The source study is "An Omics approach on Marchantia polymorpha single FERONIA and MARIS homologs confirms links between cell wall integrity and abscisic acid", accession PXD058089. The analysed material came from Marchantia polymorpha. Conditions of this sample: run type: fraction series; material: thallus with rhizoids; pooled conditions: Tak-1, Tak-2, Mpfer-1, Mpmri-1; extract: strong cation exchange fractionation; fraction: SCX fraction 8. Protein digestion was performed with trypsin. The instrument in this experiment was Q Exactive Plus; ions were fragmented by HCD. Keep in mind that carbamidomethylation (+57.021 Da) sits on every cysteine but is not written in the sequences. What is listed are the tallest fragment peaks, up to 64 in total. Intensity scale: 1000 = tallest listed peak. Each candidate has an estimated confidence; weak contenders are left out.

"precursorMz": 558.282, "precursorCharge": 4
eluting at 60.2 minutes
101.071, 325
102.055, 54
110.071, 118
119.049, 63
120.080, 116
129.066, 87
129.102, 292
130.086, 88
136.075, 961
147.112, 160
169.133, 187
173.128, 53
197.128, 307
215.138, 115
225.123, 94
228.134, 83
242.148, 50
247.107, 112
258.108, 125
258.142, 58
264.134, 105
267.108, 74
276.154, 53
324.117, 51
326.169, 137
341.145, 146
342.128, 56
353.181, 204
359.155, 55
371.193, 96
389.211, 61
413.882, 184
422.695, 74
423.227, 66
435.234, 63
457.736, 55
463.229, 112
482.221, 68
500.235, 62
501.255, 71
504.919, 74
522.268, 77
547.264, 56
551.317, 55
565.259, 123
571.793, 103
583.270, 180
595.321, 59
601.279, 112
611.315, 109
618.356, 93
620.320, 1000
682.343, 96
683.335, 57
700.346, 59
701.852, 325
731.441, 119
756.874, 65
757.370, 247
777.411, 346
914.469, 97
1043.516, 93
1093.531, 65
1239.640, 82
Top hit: ELQETVQYPVEHPEKFEK (0.99)
Modified residues: none
Theoretical neutral mass: 2229.0954 Da
Explained intensity: 85%
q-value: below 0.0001
Measured neutral mass: 2229.099 Da
Interpreted peaks: Q immonium = 101.071; a1 = 102.055; H immonium = 110.071; F immonium = 120.080; y1-18 = 129.102; y1-17 = 130.086; Y immonium = 136.075; y1 = 147.112; internal PV-28 = 169.133; internal PV = 197.128; a2 = 215.138; b2-18 = 225.123; internal VQ = 228.134; internal LQ = 242.148; internal QE = 258.108; y2-18 = 258.142; internal EH = 267.108; y2 = 276.154; internal PVE = 326.169; internal QET-18 = 341.145; b3-18 = 353.181; internal QET = 359.155; b3 = 371.193; y6(2+) = 389.211; y10(3+) = 413.882; y3 = 423.227; y7(2+) = 457.736; internal PVEH = 463.229; b4-18 = 482.221; b4 = 500.235; y8(2+) = 522.268; y4 = 551.317; y9(2+) = 571.793; b5-18 = 583.270; b5 = 601.279; y10-18(2+) = 611.315; y10(2+) = 620.320; b6-18 = 682.343; b6 = 700.346; y11(2+) = 701.852; y12-18(2+) = 756.874; y12-17(2+) = 757.370; y6 = 777.411; y7 = 914.469; y8 = 1043.516; y10 = 1239.640